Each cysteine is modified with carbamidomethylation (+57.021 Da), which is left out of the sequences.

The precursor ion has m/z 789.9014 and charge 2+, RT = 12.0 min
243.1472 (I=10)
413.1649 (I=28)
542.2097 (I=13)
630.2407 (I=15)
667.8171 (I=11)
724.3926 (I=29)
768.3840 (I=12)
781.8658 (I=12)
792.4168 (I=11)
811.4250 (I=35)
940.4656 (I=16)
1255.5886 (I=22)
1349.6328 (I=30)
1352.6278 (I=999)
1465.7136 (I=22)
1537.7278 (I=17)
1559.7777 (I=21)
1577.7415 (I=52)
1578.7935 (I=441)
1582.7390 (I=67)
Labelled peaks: 724.3926 = y6 | 811.4250 = y7 | 940.4656 = y8 | 1255.5886 = y11 | 1352.6278 = y12 | 1465.7136 = y13 | 768.3840 = b7 | 667.8171 = y12-H2O^2 | 1578.7935 = precursor | 413.1649 = internal-PAED | 542.2097 = internal-PAEDE
ID: LLPAEDESPETIHK, 0.90
Calculated mass: 1577.7937 Da
Mass error: -3.5 ppm
Matched intensity: 87%
Bond coverage: 6 of 13
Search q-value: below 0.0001
Residues the ladder does not order: A4-D6, P9-K14

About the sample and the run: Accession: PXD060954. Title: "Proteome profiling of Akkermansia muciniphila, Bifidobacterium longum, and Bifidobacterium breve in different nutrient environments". The analysed material came from Akkermansia muciniphila ATCC BAA-835. The digestion used trypsin. Instrument | timsTOF Pro.